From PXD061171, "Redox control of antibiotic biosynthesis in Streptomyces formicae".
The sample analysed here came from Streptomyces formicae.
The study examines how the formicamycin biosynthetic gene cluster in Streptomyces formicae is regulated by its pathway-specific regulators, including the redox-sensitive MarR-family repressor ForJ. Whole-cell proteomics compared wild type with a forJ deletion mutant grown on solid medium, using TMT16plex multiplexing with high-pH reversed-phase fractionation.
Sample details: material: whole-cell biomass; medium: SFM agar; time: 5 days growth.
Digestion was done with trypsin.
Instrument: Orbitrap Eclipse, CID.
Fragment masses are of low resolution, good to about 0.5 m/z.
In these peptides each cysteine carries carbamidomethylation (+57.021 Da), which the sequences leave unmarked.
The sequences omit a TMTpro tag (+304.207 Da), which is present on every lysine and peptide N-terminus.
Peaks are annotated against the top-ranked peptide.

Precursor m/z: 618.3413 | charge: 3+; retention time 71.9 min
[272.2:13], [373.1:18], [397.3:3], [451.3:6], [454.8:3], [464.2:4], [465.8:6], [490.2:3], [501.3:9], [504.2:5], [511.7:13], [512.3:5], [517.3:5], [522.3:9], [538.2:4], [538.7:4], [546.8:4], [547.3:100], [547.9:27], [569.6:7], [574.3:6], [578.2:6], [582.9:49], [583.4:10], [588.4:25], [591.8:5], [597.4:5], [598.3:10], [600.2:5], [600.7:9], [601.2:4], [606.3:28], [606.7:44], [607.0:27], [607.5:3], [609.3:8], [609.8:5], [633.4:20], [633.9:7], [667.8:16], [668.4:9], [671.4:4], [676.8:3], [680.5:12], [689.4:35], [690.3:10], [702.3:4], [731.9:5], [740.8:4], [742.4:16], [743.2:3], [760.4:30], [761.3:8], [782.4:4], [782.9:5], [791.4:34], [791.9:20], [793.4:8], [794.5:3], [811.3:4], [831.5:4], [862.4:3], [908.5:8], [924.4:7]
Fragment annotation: 547.3 b7(2+); 582.9 b8(2+); 689.4 y6; 791.4 b12(2+); 760.4 y7; 588.4 y5; 633.4 b9(2+); 373.1 y3; 742.4 y7-18; 667.8 b10-18(2+); 272.2 y2; 680.5 b3; 690.3 y6 isotope; 501.3 y4; 793.4 b4; 761.3 y7 isotope; 908.5 b5; 671.4 y6-18; 831.5 y8; 743.2 y7-18 isotope; 794.5 b4 isotope
Best candidate: LVYLDNAATSQTPR (99%)
Mods: only the fixed ones
Elemental formula: C75[13C]7H134N20[15N]2O26
Calculated mass: 1852.0015 Da
Precursor error: +0.3 ppm
Bond coverage: 10 of 13
From protein: cysteine desulfurase (KY5_1842c, A0A291Q4Z5)
Species: Streptomyces formicae
Residues whose order the peaks leave open: L1-Y3, P13-R14